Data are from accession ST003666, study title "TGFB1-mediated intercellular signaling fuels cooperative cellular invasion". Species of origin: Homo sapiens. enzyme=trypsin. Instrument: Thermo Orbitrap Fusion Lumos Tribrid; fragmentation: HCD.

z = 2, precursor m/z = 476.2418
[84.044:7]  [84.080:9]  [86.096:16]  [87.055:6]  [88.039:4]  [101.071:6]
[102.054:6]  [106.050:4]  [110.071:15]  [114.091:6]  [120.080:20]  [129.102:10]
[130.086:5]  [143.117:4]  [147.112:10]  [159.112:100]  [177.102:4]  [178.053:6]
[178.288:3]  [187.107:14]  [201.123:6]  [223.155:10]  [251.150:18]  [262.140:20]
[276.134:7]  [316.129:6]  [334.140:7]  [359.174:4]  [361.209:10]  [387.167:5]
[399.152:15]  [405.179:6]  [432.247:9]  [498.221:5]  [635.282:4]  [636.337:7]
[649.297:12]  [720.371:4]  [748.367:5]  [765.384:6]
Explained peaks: 147.112 = y1 +K, 262.140 = y2 +D, 361.209 = y3 +V, 432.247 = y4 +A, 636.337 = y6 +GF, 765.384 = y7 +E, 187.107 = b2 +SV, 129.102 = y1-H2O, 130.086 = y1-NH3, 159.112 = a2, 276.134 = GFA internal, 316.129 = EGF-H2O internal, 334.140 = EGF internal, 405.179 = EGFA internal, 84.044 = imm. E-H2O, 84.080 = imm. K-NH3, 88.039 = imm. D, 102.054 = imm. E, 120.080 = imm. F
Peptide: SVEGFAVDK [99%]
Monoisotopic mass: 950.4709 Da | Precursor error: -2.0 ppm | Matched intensity: 63% | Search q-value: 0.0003 | Protein match: Puromycin-sensitive aminopeptidase (NPEPPS, P55786) | Taxon: Homo sapiens | Neutral mass: 950.469 Da | Peptide ends: one end was not made by the enzyme | Order taken from the database: S1-V2, G4-F5